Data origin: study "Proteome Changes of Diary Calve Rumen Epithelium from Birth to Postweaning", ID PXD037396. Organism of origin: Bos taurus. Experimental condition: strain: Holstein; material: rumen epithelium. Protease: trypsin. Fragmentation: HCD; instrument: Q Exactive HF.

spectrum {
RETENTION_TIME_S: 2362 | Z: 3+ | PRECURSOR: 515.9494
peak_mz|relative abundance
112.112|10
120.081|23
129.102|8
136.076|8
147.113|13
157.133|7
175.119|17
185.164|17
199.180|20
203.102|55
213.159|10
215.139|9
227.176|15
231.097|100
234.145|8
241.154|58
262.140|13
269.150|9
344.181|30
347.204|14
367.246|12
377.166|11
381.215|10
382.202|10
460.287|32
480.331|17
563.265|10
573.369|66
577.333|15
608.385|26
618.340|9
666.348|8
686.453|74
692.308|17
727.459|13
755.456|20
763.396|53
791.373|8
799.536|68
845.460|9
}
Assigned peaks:
| m/z | ion |
|---|---|
| 120.081 | imm F |
| 129.102 | y1-H2O |
| 147.113 | y1 |
| 175.119 | b3-H2O++ |
| 262.140 | y2 |
| 367.246 | b3 |
| 377.166 | y3 |
| 480.331 | b4 |
| 563.265 | y5 |
| 608.385 | b5 |
| 692.308 | y6 |
| 727.459 | a6 |
| 755.456 | b6 |
| 791.373 | y7 |
Best hit: RPIIQFVESVDDK
Match confidence: near certain
Other contenders: n/a
Mass error: +4.2 ppm
Observed mass: 1544.826 Da
Likely also present: TEIIILATR [z=2] - b2 231.097, b3 344.181, y3 347.204, y4 460.287, y5 573.369, y6 686.453, y7 799.536